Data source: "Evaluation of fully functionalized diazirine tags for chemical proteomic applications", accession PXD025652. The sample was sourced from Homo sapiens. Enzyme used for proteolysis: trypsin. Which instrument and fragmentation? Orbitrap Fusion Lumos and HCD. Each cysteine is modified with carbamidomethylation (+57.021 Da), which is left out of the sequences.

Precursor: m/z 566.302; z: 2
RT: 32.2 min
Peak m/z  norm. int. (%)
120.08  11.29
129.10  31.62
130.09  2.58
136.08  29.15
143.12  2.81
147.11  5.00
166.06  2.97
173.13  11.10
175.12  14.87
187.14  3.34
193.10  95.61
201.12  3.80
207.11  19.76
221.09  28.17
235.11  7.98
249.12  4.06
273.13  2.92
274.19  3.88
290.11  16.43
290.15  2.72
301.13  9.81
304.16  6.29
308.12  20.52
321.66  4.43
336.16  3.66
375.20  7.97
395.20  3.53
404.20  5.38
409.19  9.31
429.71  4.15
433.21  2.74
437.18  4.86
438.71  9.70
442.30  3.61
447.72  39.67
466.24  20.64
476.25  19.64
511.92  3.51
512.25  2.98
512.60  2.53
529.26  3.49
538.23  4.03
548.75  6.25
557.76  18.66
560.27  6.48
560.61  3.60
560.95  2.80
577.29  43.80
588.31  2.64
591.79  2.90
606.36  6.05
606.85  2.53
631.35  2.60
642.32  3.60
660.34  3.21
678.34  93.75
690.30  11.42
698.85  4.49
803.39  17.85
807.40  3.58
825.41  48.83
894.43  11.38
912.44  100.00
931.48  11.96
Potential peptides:
* SIKLQEEER | favoured, 75%
Measured neutral mass: 1130.589 Da
Peak annotations:
m/z 175.12: y1
m/z 304.16: y2
m/z 433.21: y3
m/z 690.30: y5
m/z 803.39: y6
m/z 931.48: y7
m/z 466.24: y7^2
m/z 201.12: b2
m/z 442.30: b4
m/z 173.13: a2